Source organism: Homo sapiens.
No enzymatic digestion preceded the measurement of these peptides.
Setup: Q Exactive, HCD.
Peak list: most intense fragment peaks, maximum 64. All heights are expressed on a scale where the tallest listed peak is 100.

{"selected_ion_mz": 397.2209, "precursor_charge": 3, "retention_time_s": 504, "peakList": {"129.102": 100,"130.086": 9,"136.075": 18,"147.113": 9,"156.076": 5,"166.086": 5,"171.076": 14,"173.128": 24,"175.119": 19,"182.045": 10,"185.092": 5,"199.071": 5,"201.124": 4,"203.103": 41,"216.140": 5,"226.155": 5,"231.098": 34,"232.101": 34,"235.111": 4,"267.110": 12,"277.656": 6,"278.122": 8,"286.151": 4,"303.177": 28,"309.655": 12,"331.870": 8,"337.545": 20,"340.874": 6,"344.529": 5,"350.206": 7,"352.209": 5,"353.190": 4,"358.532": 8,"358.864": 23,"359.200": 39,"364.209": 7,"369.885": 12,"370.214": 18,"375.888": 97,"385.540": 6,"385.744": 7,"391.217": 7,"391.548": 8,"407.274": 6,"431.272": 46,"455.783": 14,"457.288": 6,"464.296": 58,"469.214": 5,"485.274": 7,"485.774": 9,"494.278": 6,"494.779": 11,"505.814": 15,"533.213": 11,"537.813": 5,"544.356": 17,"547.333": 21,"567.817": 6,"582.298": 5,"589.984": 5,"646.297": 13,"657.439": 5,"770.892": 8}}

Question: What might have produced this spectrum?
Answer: DM[Oxidation]NRLLKQR
Est. probability: 0.99

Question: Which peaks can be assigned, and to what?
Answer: 175.119: y1, 199.071: b2-CH4SO, 216.140: y3²⁺, 267.110: b4²⁺, 286.151: y2-NH3, 303.177: y2, 375.888: precursor-CH4SO³⁺, 391.217: precursor-H2O³⁺, 391.548: precursor-NH3³⁺, 407.274: y6²⁺, 431.272: y3, 455.783: y7-NH3²⁺, 464.296: y7²⁺, 469.214: b4-CH4SO, 505.814: y8-CH4SO²⁺, 533.213: b4, 537.813: y8²⁺, 544.356: y4, 582.298: b5-CH4SO, 646.297: b5, 657.439: y5

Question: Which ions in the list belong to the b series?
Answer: b4 and b5.

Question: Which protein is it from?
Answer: Kinesin-like protein KIF21A (KIF21A, Q7Z4S6), residues 946 to 954.

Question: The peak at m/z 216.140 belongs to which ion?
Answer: m/z 216.140 corresponds to y3²⁺, i.e. the last 3 residues (KQR), charge 2+.

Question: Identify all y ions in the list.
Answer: y1, y2, y3, y4, y5, y6, y7 and y8.